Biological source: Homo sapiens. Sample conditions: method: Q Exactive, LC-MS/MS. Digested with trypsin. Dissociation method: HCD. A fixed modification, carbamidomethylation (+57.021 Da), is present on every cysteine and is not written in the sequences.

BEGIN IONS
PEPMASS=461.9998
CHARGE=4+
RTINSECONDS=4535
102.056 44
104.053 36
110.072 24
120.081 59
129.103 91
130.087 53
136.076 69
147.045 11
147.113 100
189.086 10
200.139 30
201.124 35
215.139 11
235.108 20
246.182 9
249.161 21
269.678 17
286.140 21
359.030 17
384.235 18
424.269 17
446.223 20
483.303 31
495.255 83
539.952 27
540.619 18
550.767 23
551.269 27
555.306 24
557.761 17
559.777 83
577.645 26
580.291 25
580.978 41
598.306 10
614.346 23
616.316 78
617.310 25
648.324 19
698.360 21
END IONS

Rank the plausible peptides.
- NLRVMLESEREQNVK (99%)

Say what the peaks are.
  102.06 immonium E
  104.05 immonium M
  129.10 y1-H2O
  130.09 y1-NH3
  147.11 y1
  200.14 a2
  246.18 y2
  384.24 b3
  483.30 b4
  495.26 y8++
  539.95 y13+++
  550.77 y9-H2O++
  551.27 y9-NH3++
  559.78 y9++
  577.65 y14+++
  614.35 b5
  616.32 y10++

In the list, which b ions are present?
b3, b4 and b5.